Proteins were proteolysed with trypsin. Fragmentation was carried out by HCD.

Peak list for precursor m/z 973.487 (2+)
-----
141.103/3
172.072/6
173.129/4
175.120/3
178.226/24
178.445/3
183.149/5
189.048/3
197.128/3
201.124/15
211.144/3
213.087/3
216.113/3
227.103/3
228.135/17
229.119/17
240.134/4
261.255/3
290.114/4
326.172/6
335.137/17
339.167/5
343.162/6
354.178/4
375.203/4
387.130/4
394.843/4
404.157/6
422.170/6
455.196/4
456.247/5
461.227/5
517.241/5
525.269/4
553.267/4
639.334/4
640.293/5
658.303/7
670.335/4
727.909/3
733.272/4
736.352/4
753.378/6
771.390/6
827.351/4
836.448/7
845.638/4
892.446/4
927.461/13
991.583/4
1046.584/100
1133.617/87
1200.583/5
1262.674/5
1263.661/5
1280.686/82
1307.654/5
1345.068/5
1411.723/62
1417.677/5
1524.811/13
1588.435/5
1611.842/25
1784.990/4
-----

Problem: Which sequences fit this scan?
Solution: NGYSLMFSPITSLTTASR
Probability: 99%

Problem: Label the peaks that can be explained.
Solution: 1046.584 y10+, 1133.617 y11+, 1280.686 y12+, 1411.723 y13+, 1611.842 y15+, 335.137 b3+, 201.124 int(SL), 1524.811 y14+, 836.448 y8+, 172.072 b2+, 404.157 b4-H2O+, 422.170 b4+, 1263.661 y12-NH3+, 517.241 b5-H2O+, 1262.674 y12-H2O+, 183.149 int(PI-CO), 173.129 int(SL-CO), 211.144 int(PI), 175.120 y1+

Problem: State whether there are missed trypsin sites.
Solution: None.

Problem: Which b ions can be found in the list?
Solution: b2, b3 and b4.

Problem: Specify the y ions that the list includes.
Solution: y1, y8, y10, y11, y12, y13, y14 and y15.

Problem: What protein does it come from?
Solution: Histone-lysine N-methyltransferase SETD5 (Setd5, Q5XJV7), residues 883 to 900.